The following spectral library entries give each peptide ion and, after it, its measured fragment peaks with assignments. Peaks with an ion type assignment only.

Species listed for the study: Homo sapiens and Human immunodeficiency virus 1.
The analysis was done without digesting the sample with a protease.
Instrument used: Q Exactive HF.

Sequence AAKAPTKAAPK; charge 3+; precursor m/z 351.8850
84.081	100	Imm-K-NH3
115.087	42	a2
129.103	76	y1-H2O
143.082	14	b2
226.156	7	y2-H2O
244.166	26	y2
271.177	6	b3
315.203	7	y3
342.214	9	b4
386.242	13	y4
540.316	8	b6
597.376	9	y6-H2O
712.436	8	y7
783.475	10	y8
Confidence: 99%